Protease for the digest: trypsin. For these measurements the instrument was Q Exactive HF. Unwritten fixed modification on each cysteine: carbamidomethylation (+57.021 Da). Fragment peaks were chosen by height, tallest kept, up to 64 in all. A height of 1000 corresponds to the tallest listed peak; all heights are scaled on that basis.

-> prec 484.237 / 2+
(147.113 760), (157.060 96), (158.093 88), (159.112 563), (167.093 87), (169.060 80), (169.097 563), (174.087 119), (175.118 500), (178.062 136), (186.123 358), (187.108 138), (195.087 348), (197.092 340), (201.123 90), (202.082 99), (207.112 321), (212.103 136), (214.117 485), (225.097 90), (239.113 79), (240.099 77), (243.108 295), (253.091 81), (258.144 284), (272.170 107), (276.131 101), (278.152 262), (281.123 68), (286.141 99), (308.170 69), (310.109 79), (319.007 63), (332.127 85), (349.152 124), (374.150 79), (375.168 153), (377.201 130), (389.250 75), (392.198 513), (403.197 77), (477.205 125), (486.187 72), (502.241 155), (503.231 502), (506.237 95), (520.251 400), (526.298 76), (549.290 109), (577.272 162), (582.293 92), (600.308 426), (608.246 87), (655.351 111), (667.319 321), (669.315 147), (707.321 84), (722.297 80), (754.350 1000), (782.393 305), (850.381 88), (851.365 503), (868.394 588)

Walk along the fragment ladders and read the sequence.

With a charge of 2+, the precursor at m/z 484.237 amounts to 966.459 Da as a neutral molecule.

y series, read from the C-terminus, beginning at water plus a proton (19.018):
y1 147.113: +128.095 = K
y2 278.152: +131.039 = M
y3 392.198: +114.046 = N
y4 520.251: +128.053 = Q
y5 667.319: +147.068 = F
y6 754.350: +87.031 = S
y7 868.394: +114.044 = N
MH+ - last y ion: 99.07 = V

VNSFQNMK matches; calculated mass 966.459 Da.

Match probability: 0.99
Fragment annotation: y1 147.11 | y2 278.15 | y3 392.20 | y4 520.25 | y5 667.32 | y6 754.35 | y7 868.39 | b2 214.12 | y3-17 375.17 | y4-18 502.24 | y4-17 503.23 | y7-18 850.38 | y7-17 851.37 | b2-17 197.09 | a2 186.12 | NS-28 internal 174.09 | NS internal 202.08 | QN internal 243.11 | FQ internal 276.13 | QNM internal 374.15 | NSFQ internal 477.21